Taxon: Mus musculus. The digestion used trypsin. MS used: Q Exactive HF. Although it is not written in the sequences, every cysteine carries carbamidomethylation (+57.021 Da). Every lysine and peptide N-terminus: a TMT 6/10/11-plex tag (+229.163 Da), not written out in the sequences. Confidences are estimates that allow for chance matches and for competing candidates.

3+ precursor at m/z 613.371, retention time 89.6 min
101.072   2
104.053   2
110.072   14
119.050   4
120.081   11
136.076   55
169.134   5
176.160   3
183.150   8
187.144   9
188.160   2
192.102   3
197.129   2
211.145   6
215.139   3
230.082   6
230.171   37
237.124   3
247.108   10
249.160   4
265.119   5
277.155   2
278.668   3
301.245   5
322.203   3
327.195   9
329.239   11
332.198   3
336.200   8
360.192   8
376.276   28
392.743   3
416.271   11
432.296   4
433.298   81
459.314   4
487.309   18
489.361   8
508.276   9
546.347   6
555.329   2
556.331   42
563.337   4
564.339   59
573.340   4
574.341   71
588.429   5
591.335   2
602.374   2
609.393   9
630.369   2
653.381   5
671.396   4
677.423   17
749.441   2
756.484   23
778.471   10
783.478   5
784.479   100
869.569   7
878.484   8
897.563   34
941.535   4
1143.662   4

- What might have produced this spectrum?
  1. VSASPLLYTLMGK | firm

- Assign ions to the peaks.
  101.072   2 [none]
104.053   2 [M immonium]
110.072   14 [none]
119.050   4 [none]
120.081   11 [none]
136.076   55 [Y immonium]
169.134   5 [none]
176.160   3 [none]
183.150   8 [PL-CO internal]
187.144   9 [TL-CO internal]
188.160   2 [none]
192.102   3 [none]
197.129   2 [TL-H2O internal]
211.145   6 [PL internal]
215.139   3 [TL internal]
230.082   6 [none]
230.171   37 [whole tag]
237.124   3 [YT-CO internal]
247.108   10 [YT-H2O internal]
249.160   4 [LY-CO internal]
265.119   5 [YT internal]
277.155   2 [LY internal]
278.668   3 [none]
301.245   5 [a1]
322.203   3 [none]
327.195   9 [none]
329.239   11 [b1]
332.198   3 [none]
336.200   8 [none]
360.192   8 [none]
376.276   28 [y1]
392.743   3 [none]
416.271   11 [b2]
432.296   4 [none]
433.298   81 [y2]
459.314   4 [a3]
487.309   18 [b3]
489.361   8 [none]
508.276   9 [none]
546.347   6 [a4]
555.329   2 [none]
556.331   42 [b4-H2O]
563.337   4 [none]
564.339   59 [y3]
573.340   4 [none]
574.341   71 [b4]
588.429   5 [none]
591.335   2 [none]
602.374   2 [none]
609.393   9 [none]
630.369   2 [none]
653.381   5 [b5-H2O]
671.396   4 [b5]
677.423   17 [y4]
749.441   2 [none]
756.484   23 [a6]
778.471   10 [y5]
783.478   5 [none]
784.479   100 [b6]
869.569   7 [a7]
878.484   8 [none]
897.563   34 [b7]
941.535   4 [y6]
1143.662   4 [b9-H2O]
Probable co-eluting peptide: ASITFEHMFEEVPIVIK, charge 4, m/z 612.85; its peaks: 489.361 [y2], 588.429 [y3], 602.374 [b4], 749.441 [b5], 878.484 [b6]